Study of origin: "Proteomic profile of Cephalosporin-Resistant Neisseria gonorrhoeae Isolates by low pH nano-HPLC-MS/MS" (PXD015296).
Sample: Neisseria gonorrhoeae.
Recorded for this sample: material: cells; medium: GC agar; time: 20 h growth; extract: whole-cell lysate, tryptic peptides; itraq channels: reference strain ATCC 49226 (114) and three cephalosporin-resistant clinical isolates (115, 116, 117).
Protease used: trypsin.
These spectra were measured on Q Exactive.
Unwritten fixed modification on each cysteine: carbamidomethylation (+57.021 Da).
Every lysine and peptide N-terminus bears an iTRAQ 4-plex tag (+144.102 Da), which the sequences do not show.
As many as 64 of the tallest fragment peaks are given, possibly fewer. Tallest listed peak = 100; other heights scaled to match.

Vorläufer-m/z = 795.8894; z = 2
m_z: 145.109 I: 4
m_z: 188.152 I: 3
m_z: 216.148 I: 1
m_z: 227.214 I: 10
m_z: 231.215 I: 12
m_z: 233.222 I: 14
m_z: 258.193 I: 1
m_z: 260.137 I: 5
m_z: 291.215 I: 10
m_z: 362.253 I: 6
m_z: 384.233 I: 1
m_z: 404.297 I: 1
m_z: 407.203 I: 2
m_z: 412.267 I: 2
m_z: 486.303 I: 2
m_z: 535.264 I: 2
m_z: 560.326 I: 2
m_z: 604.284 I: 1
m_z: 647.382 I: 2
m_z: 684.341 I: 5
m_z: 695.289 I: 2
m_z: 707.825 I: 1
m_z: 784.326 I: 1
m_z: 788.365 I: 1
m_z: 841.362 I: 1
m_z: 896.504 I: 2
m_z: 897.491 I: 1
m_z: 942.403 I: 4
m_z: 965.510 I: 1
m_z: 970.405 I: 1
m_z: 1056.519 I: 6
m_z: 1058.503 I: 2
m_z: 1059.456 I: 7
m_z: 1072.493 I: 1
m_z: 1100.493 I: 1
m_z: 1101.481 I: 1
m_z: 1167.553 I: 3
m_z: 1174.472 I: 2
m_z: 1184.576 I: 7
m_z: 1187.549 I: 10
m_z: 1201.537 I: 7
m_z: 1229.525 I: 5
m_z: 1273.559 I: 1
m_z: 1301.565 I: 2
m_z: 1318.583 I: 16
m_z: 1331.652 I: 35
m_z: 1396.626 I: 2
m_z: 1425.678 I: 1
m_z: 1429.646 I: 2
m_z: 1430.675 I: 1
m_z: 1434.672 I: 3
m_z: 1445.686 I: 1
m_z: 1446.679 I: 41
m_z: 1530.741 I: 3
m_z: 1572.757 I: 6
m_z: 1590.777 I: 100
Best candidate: DFQCVIGNEAK plus a sodium ion in place of a proton (+21.982 Da), site not determined (0.90)
Measured neutral mass: 1589.764 Da
Ion assignments: 1590.777: precursor, 1331.652: y10, 291.215: y1, 1201.537: a9, 1184.576: y9, 362.253: y2, 1056.519: y8, 1229.525: b9, 260.137: b1, 684.341: y5, 145.109: whole tag, 1167.553: y9-NH3, 896.504: y7, 535.264: b3, 695.289: b4, 407.203: b2